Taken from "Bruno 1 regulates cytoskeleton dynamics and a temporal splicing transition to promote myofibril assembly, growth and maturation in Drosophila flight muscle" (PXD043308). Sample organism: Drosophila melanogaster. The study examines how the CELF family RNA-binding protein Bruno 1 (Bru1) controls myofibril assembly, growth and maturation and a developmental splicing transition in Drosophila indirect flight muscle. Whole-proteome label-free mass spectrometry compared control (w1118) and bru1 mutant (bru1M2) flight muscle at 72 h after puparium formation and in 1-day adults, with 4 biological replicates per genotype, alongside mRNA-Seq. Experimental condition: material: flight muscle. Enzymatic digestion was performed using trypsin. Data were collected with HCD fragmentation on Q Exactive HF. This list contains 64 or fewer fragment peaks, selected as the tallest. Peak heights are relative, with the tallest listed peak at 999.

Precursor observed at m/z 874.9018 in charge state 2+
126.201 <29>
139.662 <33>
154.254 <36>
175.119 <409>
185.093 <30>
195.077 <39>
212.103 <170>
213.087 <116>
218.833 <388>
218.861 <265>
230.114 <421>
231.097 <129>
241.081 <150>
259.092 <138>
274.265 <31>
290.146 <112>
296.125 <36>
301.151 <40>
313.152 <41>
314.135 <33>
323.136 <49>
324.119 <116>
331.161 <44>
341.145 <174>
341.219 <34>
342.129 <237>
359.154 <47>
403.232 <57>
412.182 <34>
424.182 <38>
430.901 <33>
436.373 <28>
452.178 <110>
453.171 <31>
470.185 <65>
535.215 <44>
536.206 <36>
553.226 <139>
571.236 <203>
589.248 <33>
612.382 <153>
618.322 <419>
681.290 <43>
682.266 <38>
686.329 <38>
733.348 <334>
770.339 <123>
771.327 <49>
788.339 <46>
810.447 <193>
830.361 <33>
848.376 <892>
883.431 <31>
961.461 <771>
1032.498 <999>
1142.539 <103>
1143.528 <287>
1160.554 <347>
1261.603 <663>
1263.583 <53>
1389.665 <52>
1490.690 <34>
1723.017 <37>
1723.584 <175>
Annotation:
175.119  y1 +R
290.146  y2 +D
403.232  y3 +L
618.322  y5 +SQ
733.348  y6 +D
848.376  y7 +D
961.461  y8 +I
1032.498  y9 +A
1160.554  y10 +Q
1261.603  y11 +T
1389.665  y12 +Q
259.092  b2 +EE
589.248  b5 +TQT
788.339  b7 +QA
830.361  y7-H2O
1142.539  y10-H2O
1143.528  y10-NH3
686.329  y12-H2O++
241.081  b2-H2O
342.129  b3-H2O
470.185  b4-H2O
571.236  b5-H2O
770.339  b7-H2O
231.097  a2
212.103  int(TQ-H2O)
230.114  int(TQ)
301.151  int(TQA)
313.152  int(TQT-H2O)
331.161  int(TQT)
341.145  int(ETQ-H2O)
359.154  int(ETQ)
Call: EETQTQAIDDSQLDR [near certain, 99%]
PTMs: none
Elemental formula: C69H113N21O32
Calculated monoisotopic mass: 1747.7861 Da
Explained intensity: 75%
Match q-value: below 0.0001
Stretches of unproven order: S11-Q12